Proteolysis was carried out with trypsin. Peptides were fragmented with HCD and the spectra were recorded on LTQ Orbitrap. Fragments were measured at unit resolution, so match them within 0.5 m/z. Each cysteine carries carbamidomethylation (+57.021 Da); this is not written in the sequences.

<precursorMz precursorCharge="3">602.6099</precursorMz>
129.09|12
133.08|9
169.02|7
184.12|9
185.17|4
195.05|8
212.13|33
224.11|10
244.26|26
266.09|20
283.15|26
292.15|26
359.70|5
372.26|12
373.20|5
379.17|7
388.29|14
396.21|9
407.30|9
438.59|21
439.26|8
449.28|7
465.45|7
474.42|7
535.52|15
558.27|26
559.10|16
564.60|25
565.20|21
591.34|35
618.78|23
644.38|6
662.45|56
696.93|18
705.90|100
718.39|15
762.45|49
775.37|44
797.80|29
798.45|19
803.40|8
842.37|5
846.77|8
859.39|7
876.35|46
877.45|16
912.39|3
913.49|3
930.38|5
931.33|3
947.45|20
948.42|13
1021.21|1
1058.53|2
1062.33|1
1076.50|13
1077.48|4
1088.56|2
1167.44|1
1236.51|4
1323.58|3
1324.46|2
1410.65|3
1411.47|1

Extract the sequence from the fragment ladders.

The precursor at m/z 602.6099, charge 3+, has a neutral mass of 1804.808 Da.

y ions, from the C-terminus, starting at water plus a proton (19.018):
y2 244.26: +225.24 = a gap that could be K/Q + P
y3 372.26: +128.00 = K/Q
y ion 558.27: +186.01 = a gap that could be W, or A + D, or E + G, or S + V
y ion 718.39: +160.12 = C(+57.02)
y ion 775.37: +56.98 = G
y ion 876.35: +100.98 = T
y ion 947.45: +71.10 = A
y ion 1076.50: +129.05 = E
y ion 1236.51: +160.01 = C(+57.02)
y ion 1323.58: +87.07 = S
y ion 1410.65: +87.07 = S
Final y -> MH+: 395.17 = a stretch of undetermined residues

From the N-terminus, the b series, with one proton (1.007) as its origin:
b2 212.13: +211.12 = a gap that could be N + P
b3 283.15: +71.02 = A
b4 396.21: +113.06 = L/I
b ion 859.39: +463.18 = a stretch of undetermined residues
b ion 930.38: +70.99 = A
b ion 1088.56: +158.18 = a gap that could be A + S, or G + T

These singly charged ions give only part of the sequence: [211.12]ALSSCEATGC[186.01](K/Q)[225.24]. L stands for leucine or isoleucine, which have the same mass.

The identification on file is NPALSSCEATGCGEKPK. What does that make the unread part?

- NP: calculated 211.096, observed 211.12
- GE: calculated 186.064, observed 186.01
- PK: calculated 225.148, observed 225.24
The whole peptide comes to 1804.808 Da, against 1804.808 measured.

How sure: 99%
Matched peaks:
- y1-18, 129.09
- a2, 184.12
- b2-17, 195.05
- b2, 212.13
- y2, 244.26
- b3-17, 266.09
- b3, 283.15
- y3, 372.26
- b4-17, 379.17
- y7^2+, 388.29
- b4, 396.21
- y8^2+, 438.59
- y9^2+, 474.42
- y5, 558.27
- y16^3+, 564.60
- y11^2+, 618.78
- b13-18^2+, 644.38
- y12^2+, 662.45
- y13-18^2+, 696.93
- y13^2+, 705.90
- y6, 718.39
- y14^2+, 762.45
- y7, 775.37
- y15^2+, 797.80
- b8-17, 842.37
- y16^2+, 846.77
- b8, 859.39
- y8, 876.35
- y8 13C, 877.45
- b9-18, 912.39
- b9, 930.38
- b9 13C, 931.33
- y9, 947.45
- y9 13C, 948.42
- y10-18, 1058.53
- y10, 1076.50
- y10 13C, 1077.48
- b11, 1088.56
- y11, 1236.51
- y12, 1323.58
- y12 13C, 1324.46
- y13, 1410.65
- y13 13C, 1411.47